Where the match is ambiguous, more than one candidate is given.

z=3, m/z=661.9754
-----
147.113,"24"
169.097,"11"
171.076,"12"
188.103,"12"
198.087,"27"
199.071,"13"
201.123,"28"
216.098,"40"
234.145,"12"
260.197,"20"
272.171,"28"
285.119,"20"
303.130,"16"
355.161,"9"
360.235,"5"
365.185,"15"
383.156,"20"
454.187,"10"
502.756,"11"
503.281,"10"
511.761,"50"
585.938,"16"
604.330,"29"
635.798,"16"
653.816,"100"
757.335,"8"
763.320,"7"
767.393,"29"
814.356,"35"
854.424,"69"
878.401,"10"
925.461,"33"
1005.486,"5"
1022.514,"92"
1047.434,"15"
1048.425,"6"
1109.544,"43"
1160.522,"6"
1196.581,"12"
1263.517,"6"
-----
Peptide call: DLKNQDSESMRLSDMSK
Posterior probability: 0.90
Also possible: none found
Modified residues: none
Formula: C78H134N24O32S2
Monoisotopic mass: 1982.9037 Da
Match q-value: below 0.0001
Protein: Pre-mRNA cleavage complex 2 protein Pcf11 (Pcf11, G3X9Z4)
Protein positions: 384-400
Observed mass: 1982.904 Da
Order taken from the database: D1-L2, Q5-D14
Fragment ions: 814.356: y14²⁺ | 201.123: a2 | 147.113: y1 | 585.938: y15³⁺ | 365.185: y3 | 234.145: y2 | 878.401: y15²⁺ | 757.335: y13²⁺
Further peaks fit a co-eluting peptide: QSSPASYTNELK (2+), giving 216.098: b2 | 260.197: y2 | 303.130: b3 | 503.281: y4 | 604.330: y5 | 767.393: y6 | 854.424: y7 | 925.461: y8 | 1022.514: y9 | 1109.544: y10 | 1196.581: y11

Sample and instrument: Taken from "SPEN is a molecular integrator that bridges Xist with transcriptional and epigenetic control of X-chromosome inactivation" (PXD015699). Species sampled: Mus musculus. Conditions of this sample: material: nuclear extract; extract: GFP-trap immunoprecipitate. Enzyme used for proteolysis: trypsin. Recorded with HCD fragmentation (instrument: Q Exactive HF-X).